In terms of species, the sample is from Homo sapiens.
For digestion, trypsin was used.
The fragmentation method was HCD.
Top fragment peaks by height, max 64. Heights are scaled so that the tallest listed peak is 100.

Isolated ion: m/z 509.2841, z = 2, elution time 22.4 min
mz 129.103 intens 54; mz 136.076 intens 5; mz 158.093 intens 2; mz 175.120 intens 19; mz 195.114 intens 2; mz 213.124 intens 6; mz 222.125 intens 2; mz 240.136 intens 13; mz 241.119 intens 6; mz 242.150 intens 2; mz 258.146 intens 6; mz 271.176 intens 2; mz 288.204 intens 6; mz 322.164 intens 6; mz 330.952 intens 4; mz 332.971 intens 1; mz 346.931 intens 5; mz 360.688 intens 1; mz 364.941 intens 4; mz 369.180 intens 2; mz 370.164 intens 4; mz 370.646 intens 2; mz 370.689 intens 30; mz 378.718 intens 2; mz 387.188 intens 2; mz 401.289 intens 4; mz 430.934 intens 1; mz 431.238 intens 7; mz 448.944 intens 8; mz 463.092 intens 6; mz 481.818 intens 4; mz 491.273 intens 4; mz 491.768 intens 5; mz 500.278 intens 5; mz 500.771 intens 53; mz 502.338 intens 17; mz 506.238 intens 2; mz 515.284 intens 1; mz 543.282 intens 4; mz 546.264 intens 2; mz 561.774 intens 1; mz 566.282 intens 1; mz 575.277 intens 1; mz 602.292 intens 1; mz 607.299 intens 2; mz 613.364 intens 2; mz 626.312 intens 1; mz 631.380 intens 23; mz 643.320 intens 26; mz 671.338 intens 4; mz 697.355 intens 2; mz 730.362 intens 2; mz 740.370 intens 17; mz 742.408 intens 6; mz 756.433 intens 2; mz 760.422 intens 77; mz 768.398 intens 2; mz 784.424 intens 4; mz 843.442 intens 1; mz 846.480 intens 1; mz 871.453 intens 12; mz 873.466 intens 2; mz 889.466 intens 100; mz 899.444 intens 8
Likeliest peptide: KEEETLLR (confidence 99%)
Mods: none
Theoretical neutral mass: 1016.5502 Da
Precursor mass error: +3.4 ppm
Backbone bonds with an ion: 7 of 7
Protein: snRNA-activating protein complex subunit 5 (SNAPC5, O75971)
Location: 10-17
Taxon: Homo sapiens
Peak labels:
mz,ion
158.093,y1-17
175.120,y1
240.136,b2-18
241.119,b2-17
258.146,b2
271.176,y2-17
288.204,y2
369.180,b3-18
370.164,b3-17
387.188,b3
401.289,y3
500.278,precursor-18(2+)
500.771,precursor-17(2+)
502.338,y4
613.364,y5-18
631.380,y5
730.362,b6
742.408,y6-18
760.422,y6
843.442,b7
871.453,y7-18
889.466,y7